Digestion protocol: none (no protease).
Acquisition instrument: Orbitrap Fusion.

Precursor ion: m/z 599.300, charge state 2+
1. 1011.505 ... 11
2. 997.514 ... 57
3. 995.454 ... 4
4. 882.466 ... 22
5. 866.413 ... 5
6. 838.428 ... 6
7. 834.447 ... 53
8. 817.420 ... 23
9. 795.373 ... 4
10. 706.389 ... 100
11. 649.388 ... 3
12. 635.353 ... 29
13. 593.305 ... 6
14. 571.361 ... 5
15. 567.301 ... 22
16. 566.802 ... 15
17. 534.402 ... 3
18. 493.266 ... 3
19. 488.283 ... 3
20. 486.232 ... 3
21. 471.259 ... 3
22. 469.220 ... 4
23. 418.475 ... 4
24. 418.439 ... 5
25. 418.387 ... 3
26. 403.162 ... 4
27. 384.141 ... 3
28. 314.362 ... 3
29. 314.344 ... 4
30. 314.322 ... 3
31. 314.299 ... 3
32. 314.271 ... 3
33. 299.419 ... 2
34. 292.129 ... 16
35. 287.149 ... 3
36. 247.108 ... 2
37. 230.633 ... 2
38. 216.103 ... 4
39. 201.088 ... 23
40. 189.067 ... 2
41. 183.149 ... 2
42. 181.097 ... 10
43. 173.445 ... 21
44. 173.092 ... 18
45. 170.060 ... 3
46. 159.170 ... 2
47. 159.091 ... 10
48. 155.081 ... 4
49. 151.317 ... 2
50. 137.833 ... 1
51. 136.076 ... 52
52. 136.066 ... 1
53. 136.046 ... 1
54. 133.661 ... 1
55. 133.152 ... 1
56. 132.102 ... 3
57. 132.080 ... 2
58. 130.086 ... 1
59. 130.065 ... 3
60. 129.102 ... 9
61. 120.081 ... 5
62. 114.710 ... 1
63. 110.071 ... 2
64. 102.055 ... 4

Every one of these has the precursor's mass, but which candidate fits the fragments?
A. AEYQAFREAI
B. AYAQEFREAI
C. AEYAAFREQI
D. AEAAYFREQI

Select A (AEYQAFREAI).

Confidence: 99%
Assigned peaks: 102.055 is imm. E | 120.081 is imm. F | 132.102 is y1 | 136.076 is imm. Y | 173.092 is a2 | 201.088 is b2 | 292.129 is YQ internal | 471.259 is y4-NH3 | 488.283 is y4 | 635.353 is y5 | 706.389 is y6 | 817.420 is y7-NH3 | 834.447 is y7 | 866.413 is b7 | 995.454 is b8 | 997.514 is y8